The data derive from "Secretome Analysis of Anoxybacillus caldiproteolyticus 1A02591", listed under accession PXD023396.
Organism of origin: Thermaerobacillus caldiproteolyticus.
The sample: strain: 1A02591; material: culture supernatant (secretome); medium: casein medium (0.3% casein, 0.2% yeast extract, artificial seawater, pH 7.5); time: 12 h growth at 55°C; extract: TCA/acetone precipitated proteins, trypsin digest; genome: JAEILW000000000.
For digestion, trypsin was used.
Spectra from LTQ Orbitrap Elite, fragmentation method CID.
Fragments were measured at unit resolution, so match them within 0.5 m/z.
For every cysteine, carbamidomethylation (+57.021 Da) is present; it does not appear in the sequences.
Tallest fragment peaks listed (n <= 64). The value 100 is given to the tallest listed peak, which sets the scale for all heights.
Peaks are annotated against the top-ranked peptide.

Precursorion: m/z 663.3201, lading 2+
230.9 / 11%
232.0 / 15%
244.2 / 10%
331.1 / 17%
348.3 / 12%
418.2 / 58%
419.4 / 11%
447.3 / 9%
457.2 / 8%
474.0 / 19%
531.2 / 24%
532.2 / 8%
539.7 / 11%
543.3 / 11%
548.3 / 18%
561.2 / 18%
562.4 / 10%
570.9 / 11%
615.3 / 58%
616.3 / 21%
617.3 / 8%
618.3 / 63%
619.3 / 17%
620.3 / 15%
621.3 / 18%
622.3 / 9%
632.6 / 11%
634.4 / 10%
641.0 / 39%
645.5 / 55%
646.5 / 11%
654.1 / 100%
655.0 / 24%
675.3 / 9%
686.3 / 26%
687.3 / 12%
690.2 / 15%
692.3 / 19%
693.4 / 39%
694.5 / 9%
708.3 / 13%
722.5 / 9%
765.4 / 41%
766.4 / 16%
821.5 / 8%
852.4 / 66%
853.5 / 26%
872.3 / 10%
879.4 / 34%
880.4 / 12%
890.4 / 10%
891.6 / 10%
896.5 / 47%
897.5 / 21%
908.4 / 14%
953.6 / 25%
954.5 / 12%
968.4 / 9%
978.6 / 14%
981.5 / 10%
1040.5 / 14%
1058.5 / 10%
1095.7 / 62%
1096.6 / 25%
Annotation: 232.0 y2 | 331.1 y3 | 418.2 y4 | 531.2 y5 | 618.3 y6 | 765.4 y7 | 852.4 y8 | 981.5 y9 | 1095.7 y10 | 548.3 y10++ | 230.9 b2 | 474.0 b4 | 561.2 b5 | 708.3 b6 | 908.4 b8 | 457.2 b4-NH3 | 543.3 b5-H2O | 690.2 b6-H2O | 890.4 b8-H2O | 654.1 parent-H2O++ | 419.4 y4 isotope | 532.2 y5 isotope | 619.3 y6 isotope | 766.4 y7 isotope | 853.5 y8 isotope | 1096.6 y10 isotope
ID: TENESFSLSVGR (0.99)
Modifications: none
Formula: C55H88N16O22
Monoisotopic mass: 1324.6259 Da
Mass error: -0.2 ppm
Intensity explained: 50%
Backbone bonds with an ion: 9 of 11
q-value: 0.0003
Protein: FMN dependent NADH:quinone oxidoreductase (azoR, A0A7V9Z772)
Position in protein: 13-24
Species: Thermaerobacillus caldiproteolyticus
Measured neutral mass: 1324.626 Da
Stretches of unproven order: T1-E2, G11-R12